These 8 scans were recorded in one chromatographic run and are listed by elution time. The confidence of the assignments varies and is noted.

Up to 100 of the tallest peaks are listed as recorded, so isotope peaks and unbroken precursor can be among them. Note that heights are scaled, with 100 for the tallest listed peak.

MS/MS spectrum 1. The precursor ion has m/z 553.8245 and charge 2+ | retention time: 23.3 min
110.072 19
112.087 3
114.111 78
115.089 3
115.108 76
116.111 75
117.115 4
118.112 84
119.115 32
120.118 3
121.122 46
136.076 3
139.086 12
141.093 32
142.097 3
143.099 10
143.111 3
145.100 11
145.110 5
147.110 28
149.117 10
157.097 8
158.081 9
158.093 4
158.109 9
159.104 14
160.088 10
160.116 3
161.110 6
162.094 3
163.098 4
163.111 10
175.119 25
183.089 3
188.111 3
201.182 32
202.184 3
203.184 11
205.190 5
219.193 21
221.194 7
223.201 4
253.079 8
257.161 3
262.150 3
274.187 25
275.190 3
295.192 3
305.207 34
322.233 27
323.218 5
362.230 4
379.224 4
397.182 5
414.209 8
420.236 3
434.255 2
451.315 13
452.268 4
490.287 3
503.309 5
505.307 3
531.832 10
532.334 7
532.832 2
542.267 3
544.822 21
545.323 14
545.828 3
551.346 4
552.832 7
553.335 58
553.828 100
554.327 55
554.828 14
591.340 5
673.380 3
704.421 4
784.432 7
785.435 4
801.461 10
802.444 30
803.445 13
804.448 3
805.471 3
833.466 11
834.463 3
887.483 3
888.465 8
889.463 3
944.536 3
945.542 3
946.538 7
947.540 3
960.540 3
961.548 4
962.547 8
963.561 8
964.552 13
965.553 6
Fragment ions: 553.828 -> precursor²⁺ | 118.112 -> tag reporter | 114.111 -> tag reporter | 115.108 -> tag reporter | 116.111 -> tag reporter | 554.327 -> precursor²⁺ M+1 | 121.122 -> tag reporter | 119.115 -> tag reporter | 274.187 -> y2 | 175.119 -> y1 | 544.822 -> precursor-H2O²⁺ | 554.828 -> precursor²⁺ M+2 | 545.323 -> precursor-H2O²⁺ M+1 | 833.466 -> b5 | 591.340 -> b3 | 117.115 -> tag reporter | 704.421 -> b4 | 362.230 -> b1 | 158.093 -> y1-NH3 | 834.463 -> b5 M+1 | 490.287 -> b2 | 275.190 -> y2 M+1 | 257.161 -> y2-NH3 | 545.828 -> precursor-H2O²⁺ M+2 | 112.087 -> immonium R-NH3 | 120.118 -> tag reporter | 805.471 -> a5
Rank 1: (+304.21)-GQTLEVR (prob. 0.98)

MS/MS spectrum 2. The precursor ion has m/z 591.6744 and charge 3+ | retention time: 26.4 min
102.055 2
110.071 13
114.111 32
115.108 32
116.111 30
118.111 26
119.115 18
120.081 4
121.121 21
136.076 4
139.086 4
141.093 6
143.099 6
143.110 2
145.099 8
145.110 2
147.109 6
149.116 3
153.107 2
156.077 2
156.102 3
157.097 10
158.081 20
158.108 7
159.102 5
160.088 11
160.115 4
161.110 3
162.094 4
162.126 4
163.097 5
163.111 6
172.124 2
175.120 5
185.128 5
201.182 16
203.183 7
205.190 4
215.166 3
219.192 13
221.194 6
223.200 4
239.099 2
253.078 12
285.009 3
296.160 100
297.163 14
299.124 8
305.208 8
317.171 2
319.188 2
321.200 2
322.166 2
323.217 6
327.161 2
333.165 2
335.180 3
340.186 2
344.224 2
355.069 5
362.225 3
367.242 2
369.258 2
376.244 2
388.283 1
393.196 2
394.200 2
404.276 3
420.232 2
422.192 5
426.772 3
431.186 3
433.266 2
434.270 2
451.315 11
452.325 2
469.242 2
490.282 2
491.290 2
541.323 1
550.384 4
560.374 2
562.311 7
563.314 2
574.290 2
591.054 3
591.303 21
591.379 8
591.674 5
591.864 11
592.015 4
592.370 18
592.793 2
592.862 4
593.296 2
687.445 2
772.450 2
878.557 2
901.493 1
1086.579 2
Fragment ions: 114.111 -> tag reporter | 115.108 -> tag reporter | 116.111 -> tag reporter | 118.111 -> tag reporter | 121.121 -> tag reporter | 119.115 -> tag reporter | 110.071 -> immonium H | 562.311 -> b3 | 591.674 -> precursor³⁺ | 550.384 -> y2 | 687.445 -> y3 | 102.055 -> immonium E | 344.224 -> y3²⁺ | 433.266 -> b2 | 563.314 -> b3 M+1 | 1086.579 -> b8 | 772.450 -> b5 | 901.493 -> b6
Rank 1: (+304.21)-GAEPLENAHK(+304.21)V (prob. 0.70)

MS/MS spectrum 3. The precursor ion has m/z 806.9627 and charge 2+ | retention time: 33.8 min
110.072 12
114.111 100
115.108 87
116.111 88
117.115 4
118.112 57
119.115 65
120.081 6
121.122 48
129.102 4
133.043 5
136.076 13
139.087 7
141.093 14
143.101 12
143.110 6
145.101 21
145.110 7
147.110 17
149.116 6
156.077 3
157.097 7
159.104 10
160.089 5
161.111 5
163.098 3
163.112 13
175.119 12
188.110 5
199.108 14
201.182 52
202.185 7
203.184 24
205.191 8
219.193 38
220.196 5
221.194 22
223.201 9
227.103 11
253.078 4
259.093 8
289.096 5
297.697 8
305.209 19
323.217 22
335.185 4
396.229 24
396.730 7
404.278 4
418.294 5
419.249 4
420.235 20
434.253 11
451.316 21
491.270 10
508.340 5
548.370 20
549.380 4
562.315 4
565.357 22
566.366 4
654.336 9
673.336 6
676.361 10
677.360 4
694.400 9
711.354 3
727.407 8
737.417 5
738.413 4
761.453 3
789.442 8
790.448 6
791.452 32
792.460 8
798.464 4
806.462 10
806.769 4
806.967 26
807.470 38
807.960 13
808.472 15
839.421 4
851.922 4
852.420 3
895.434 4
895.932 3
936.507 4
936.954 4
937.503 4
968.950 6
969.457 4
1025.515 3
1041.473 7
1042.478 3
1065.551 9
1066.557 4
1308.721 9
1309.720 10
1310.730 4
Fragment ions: 114.111 -> tag reporter | 116.111 -> tag reporter | 115.108 -> tag reporter | 119.115 -> tag reporter | 118.112 -> tag reporter | 121.122 -> tag reporter | 451.316 -> y1 | 548.370 -> y2 | 434.253 -> b1 | 676.361 -> b3 | 1065.551 -> b6 | 789.442 -> b4 | 790.448 -> b4 M+1 | 936.507 -> b5 | 117.115 -> tag reporter | 1066.557 -> b6 M+1 | 562.315 -> b2 | 677.360 -> b3 M+1 | 937.503 -> b5 M+1
Rank 1: (+304.21)-EQNIFEPK(+304.21) (prob. 0.85)

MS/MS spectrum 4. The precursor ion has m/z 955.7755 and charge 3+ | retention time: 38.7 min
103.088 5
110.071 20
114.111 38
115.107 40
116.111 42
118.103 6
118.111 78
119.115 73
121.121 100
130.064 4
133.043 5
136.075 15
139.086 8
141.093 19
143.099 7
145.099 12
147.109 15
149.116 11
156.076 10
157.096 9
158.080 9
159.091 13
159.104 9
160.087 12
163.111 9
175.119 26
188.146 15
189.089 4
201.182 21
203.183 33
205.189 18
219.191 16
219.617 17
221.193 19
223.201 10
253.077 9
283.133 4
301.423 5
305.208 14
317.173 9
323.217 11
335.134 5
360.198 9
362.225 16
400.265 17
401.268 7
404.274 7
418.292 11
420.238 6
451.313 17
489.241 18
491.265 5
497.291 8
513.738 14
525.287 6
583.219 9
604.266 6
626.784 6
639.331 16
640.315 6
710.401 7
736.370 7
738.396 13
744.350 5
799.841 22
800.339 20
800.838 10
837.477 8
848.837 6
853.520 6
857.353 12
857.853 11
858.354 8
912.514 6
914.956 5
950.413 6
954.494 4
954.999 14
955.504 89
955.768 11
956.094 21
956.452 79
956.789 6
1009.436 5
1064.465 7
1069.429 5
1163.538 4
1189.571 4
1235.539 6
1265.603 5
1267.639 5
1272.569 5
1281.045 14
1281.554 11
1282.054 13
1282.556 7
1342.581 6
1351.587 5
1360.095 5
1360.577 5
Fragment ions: 121.121 -> tag reporter | 118.111 -> tag reporter | 119.115 -> tag reporter | 116.111 -> tag reporter | 115.107 -> tag reporter | 114.111 -> tag reporter | 175.119 -> y1 | 799.841 -> y12²⁺ | 956.094 -> precursor³⁺ M+1 | 110.071 -> immonium H | 800.339 -> y12²⁺ M+1 | 489.241 -> y4 | 639.331 -> b3 | 136.075 -> immonium Y | 513.738 -> y8²⁺ | 159.091 -> immonium W | 738.396 -> b4 | 857.353 -> y13²⁺ | 857.853 -> y13²⁺ M+1 | 955.768 -> precursor³⁺ | 800.838 -> y12²⁺ M+2 | 360.198 -> y3 | 858.354 -> y13²⁺ M+2 | 837.477 -> b5 | 1064.465 -> y17²⁺ | 118.103 -> tag reporter | 604.266 -> y5 | 1235.539 -> y10-NH3 | 626.784 -> y10²⁺ | 848.837 -> y13-NH3²⁺ | 1009.436 -> y8-NH3 | 1267.639 -> b9 | 133.043 -> immonium C(cam)
Rank 1: (+304.21)-GYNVVSLDDC(+57.02)WPEHERDEQGR (prob. 0.99)

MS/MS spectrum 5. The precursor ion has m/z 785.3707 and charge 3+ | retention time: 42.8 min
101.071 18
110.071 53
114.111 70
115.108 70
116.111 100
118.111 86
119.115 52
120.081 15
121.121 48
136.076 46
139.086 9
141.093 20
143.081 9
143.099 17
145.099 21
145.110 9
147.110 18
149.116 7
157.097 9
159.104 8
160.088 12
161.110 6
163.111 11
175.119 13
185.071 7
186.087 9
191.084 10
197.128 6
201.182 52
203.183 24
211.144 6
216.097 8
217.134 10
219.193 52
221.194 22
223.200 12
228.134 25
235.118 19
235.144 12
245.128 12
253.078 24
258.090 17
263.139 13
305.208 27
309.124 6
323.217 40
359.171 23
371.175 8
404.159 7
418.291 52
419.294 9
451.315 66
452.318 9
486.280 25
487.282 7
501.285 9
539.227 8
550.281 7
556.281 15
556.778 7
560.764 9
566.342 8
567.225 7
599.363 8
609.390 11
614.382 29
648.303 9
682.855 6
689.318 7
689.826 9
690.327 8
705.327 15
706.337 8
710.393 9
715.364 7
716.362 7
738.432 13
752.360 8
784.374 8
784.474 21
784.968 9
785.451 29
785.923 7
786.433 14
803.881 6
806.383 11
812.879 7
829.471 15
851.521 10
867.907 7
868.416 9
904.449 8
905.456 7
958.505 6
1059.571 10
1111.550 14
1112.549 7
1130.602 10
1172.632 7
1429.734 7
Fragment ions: 116.111 -> tag reporter | 118.111 -> tag reporter | 115.108 -> tag reporter | 114.111 -> tag reporter | 451.315 -> y1 | 119.115 -> tag reporter | 121.121 -> tag reporter | 136.076 -> immonium Y | 614.382 -> y2 | 101.071 -> immonium Q | 829.471 -> y4 | 191.084 -> a2 | 1059.571 -> y6 | 452.318 -> y1 M+1 | 539.227 -> a5 | 1429.734 -> y9 | 404.159 -> b4 | 567.225 -> b5 | 1172.632 -> y7 | 715.364 -> y9²⁺ | 958.505 -> y5
Rank 1: SMQGYPFNPC(+57.02)LTESQYK(+304.21) (prob. 0.99)

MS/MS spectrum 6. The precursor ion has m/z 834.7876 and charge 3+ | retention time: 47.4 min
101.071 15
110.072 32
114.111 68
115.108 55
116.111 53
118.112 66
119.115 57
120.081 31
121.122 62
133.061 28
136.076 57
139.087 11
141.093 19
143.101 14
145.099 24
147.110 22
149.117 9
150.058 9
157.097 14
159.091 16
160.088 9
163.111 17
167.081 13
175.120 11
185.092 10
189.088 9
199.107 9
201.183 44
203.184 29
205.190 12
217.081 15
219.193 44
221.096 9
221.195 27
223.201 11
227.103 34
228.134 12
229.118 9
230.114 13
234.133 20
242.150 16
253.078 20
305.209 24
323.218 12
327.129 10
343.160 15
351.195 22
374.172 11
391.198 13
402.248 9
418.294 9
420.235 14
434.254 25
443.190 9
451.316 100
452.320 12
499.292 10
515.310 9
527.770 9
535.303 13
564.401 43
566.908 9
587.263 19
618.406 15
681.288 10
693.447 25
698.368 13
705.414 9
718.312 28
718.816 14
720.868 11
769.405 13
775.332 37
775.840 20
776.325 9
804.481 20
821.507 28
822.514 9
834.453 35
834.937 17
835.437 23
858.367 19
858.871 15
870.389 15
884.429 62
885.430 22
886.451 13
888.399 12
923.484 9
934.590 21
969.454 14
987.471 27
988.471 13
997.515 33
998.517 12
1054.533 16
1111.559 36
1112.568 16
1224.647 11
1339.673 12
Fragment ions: 451.316 -> y1 | 114.111 -> tag reporter | 118.112 -> tag reporter | 884.429 -> b5 | 121.122 -> tag reporter | 119.115 -> tag reporter | 136.076 -> immonium Y | 115.108 -> tag reporter | 116.111 -> tag reporter | 564.401 -> y2 | 1111.559 -> b8 | 997.515 -> b6 | 821.507 -> y4 | 693.447 -> y3 | 434.254 -> b1 | 885.430 -> b5 M+1 | 934.590 -> y5 | 804.481 -> y4-NH3 | 1054.533 -> b7 | 1112.568 -> b8 M+1 | 101.071 -> immonium Q | 343.160 -> internal DIGG | 769.405 -> b4 | 698.368 -> b3 | 535.303 -> b2 | 1339.673 -> b10 | 998.517 -> b6 M+1 | 228.134 -> internal IGG | 452.320 -> y1 M+1 | 1224.647 -> b9 | 822.514 -> y4 M+1 | 402.248 -> y4-H2O²⁺
Rank 1: (+304.21)-ETYADIGGLDTQIQEIK(+304.21) (prob. 0.99)

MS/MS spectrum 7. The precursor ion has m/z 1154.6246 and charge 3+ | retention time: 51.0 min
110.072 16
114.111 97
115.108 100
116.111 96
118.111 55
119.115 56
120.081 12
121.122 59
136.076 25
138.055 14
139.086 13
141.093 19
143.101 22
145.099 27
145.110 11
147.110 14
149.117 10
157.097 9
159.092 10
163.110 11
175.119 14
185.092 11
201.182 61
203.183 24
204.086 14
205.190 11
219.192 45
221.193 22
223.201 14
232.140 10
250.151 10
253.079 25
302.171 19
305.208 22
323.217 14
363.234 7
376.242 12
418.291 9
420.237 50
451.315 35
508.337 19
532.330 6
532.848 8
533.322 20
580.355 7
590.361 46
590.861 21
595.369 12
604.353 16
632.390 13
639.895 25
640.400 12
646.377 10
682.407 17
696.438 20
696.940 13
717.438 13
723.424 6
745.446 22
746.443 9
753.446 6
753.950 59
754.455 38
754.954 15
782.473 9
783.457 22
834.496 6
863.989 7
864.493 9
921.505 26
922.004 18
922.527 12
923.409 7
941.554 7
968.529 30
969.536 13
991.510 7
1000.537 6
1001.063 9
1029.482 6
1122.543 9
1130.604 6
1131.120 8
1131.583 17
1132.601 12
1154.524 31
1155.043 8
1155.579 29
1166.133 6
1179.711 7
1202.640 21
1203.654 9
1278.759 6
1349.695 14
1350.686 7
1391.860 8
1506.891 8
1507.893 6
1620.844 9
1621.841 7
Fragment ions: 115.108 -> tag reporter | 114.111 -> tag reporter | 116.111 -> tag reporter | 753.950 -> b8²⁺ | 121.122 -> tag reporter | 119.115 -> tag reporter | 118.111 -> tag reporter | 420.237 -> b1 | 590.361 -> b5²⁺ | 754.455 -> b8²⁺ M+1 | 451.315 -> y1 | 968.529 -> y7 | 921.505 -> b11²⁺ | 136.076 -> immonium Y | 639.895 -> b6²⁺ | 783.457 -> y5 | 590.861 -> b5²⁺ M+1 | 1202.640 -> y9 | 533.322 -> b2 | 696.438 -> b7²⁺ | 508.337 -> y2 | 922.004 -> b11²⁺ M+1 | 1131.583 -> y8 | 682.407 -> y4 | 754.954 -> b8²⁺ M+2 | 1349.695 -> y10 | 632.390 -> b3 | 969.536 -> y7 M+1 | 696.940 -> b7²⁺ M+1 | 640.400 -> b6²⁺ M+1 | 595.369 -> y3 | 1620.844 -> y13 | 864.493 -> b10²⁺ M+1 | 1506.891 -> b8 | 1391.860 -> b7 | 532.848 -> b4²⁺ | 1179.711 -> b5 | 1621.841 -> y13 M+1 | 863.989 -> b10²⁺ | 1000.537 -> b13²⁺ | 1130.604 -> b15²⁺ | 1507.893 -> b8 M+1 | 1166.133 -> b16²⁺
Rank 1: (+304.21)-DIVK(+304.21)DVLN(+0.98)GYN(+0.98)GTIFAYGQTSSGK(+304.21) (prob. 0.99)

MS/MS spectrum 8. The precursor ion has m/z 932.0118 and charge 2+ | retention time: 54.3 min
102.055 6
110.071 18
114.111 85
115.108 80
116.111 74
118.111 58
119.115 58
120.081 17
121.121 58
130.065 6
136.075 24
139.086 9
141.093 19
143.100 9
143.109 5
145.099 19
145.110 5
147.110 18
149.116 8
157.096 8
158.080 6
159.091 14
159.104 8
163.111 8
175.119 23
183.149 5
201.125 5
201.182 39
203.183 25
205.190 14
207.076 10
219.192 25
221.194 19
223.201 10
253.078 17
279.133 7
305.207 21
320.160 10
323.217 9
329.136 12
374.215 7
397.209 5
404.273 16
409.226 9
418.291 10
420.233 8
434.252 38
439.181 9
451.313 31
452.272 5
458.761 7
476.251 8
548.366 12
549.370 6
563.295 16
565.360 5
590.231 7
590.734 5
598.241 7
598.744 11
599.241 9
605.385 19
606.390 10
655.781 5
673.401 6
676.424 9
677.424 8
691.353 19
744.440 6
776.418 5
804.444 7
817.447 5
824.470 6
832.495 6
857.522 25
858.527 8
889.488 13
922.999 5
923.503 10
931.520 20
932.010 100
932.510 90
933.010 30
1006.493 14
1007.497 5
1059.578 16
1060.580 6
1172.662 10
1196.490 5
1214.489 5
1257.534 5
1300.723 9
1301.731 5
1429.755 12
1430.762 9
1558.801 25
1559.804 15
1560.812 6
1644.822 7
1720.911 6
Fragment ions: 932.010 -> precursor²⁺ | 932.510 -> precursor²⁺ M+1 | 114.111 -> tag reporter | 115.108 -> tag reporter | 116.111 -> tag reporter | 118.111 -> tag reporter | 121.121 -> tag reporter | 119.115 -> tag reporter | 434.252 -> b1 | 933.010 -> precursor²⁺ M+2 | 857.522 -> y9 | 175.119 -> y1 | 691.353 -> b3 | 563.295 -> b2 | 1059.578 -> y11 | 1006.493 -> b6 | 1429.755 -> y14 | 923.503 -> precursor-NH3²⁺ | 1172.662 -> y12 | 1430.762 -> y14 M+1 | 1300.723 -> y13 | 858.527 -> y9 M+1 | 804.444 -> b4 | 374.215 -> y4 | 1060.580 -> y11 M+1 | 744.440 -> y8 | 673.401 -> y7 | 102.055 -> immonium E | 922.999 -> precursor-H2O²⁺ | 1301.731 -> y13 M+1 | 1007.497 -> b6 M+1
Rank 1: (+304.21)-EEQLSDLASLVAGAR (prob. 0.99)

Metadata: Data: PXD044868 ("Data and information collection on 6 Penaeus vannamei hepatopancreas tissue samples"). Organism: Penaeus vannamei. Shrimp (Penaeus vannamei) were injected with dsRNA against interferon regulatory factor (PvIRF) or control EGFP dsRNA, then infected with white spot syndrome virus 12 h later. Hepatopancreas was collected 12 h after infection, pooled into three subgroups per group, and profiled by iTRAQ quantitative proteomics. Enzyme: trypsin. The mass spectrometer was Q Exactive HF.